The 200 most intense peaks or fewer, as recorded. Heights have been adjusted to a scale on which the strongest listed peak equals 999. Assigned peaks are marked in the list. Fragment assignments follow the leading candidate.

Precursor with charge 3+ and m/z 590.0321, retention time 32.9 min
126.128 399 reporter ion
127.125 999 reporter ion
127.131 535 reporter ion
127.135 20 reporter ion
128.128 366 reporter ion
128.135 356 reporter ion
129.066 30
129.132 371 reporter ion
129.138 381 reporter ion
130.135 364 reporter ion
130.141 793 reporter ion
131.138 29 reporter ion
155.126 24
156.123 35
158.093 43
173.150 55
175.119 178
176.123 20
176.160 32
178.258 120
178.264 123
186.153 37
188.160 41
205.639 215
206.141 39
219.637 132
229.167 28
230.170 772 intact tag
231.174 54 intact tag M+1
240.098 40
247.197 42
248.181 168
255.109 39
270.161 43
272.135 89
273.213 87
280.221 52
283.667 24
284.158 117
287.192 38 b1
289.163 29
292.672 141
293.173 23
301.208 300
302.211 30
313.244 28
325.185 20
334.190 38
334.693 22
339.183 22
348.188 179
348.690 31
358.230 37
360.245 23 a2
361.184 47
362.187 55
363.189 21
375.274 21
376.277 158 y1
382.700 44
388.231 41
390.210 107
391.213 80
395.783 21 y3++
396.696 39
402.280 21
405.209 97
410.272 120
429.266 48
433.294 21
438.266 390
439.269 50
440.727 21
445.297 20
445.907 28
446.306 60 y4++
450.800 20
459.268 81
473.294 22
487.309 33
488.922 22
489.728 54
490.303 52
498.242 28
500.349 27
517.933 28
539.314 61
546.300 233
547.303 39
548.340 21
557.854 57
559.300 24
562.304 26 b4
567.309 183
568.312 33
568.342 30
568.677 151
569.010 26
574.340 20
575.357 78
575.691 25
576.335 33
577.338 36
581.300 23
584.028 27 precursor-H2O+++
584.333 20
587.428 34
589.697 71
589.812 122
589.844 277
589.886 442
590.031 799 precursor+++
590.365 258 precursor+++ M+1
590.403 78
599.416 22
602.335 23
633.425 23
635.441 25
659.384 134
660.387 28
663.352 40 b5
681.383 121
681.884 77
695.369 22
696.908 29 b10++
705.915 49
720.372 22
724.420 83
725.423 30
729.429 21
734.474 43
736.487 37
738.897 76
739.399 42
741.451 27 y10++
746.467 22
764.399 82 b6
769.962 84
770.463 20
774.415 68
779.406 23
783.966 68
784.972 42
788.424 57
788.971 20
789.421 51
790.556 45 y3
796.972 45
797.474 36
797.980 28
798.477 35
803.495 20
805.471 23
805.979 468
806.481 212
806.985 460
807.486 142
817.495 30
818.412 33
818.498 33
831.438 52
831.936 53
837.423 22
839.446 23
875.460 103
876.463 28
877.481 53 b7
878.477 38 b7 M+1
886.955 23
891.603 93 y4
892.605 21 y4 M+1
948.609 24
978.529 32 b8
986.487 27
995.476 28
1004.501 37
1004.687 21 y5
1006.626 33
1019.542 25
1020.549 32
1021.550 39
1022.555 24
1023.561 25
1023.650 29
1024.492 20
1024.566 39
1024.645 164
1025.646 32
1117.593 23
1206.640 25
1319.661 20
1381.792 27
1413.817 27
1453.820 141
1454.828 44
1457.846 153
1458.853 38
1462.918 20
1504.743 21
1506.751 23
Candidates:
1. (tmt)-GTSSTTITGK(tmt)K(tmt): fairly high, 90%
Elemental formula: C68[13C]12H141N16[15N]3O24 | Monoisotopic mass: 1767.0710 Da | Error: +1.9 ppm | Bond coverage: 7 of 10 | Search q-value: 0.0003 | Precursor neutral mass: 1767.074 Da

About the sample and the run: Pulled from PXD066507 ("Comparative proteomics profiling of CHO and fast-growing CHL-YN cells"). Sample organism: Cricetulus griseus. The sample: tmt channels: CHO-K1-IgG cells, CHL-YN-IgG cells, lung tissue (triplicates); fraction: 24. Proteins were proteolysed with trypsin. Mass spectrometer Orbitrap Fusion Lumos, fragmentation HCD.